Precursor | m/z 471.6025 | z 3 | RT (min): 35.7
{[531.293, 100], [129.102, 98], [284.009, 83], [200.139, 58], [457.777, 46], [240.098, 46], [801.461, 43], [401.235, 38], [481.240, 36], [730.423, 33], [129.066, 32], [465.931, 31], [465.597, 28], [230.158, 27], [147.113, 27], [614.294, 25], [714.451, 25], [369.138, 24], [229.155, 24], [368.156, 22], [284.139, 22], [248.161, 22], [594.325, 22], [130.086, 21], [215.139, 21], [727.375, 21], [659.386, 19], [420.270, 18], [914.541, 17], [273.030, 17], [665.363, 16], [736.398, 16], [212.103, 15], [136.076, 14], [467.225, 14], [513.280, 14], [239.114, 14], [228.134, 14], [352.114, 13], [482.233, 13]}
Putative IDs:
#1 QQEILAAKPWTK - 0.99
Mods: none | Calculated mass: 1411.7823 Da | From protein: COP9 signalosome complex subunit 5 (COPS5, Q92905) | Observed mass: 1411.786 Da | Order not shown by the fragments: Q1-I4, P9-W10
Assignments:
- 531.29: y4
- 129.10: y1-18
- 200.14: internal AK
- 457.78: y8^2+
- 240.10: b2-17
- 801.46: y7
- 401.24: y7^2+
- 481.24: b4-18
- 730.42: y6
- 465.93: p-17^3+
- 465.60: p-18^3+
- 147.11: y1
- 369.14: b3-17
- 368.16: b3-18
- 284.14: internal PW
- 248.16: y2
- 594.33: b5-18
- 130.09: y1-17
- 659.39: y5
- 914.54: y8
- 665.36: b6-18
- 736.40: b7-18
- 513.28: y4-18
- 239.11: b2-18

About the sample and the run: Organism: Homo sapiens. Fragmentation: HCD.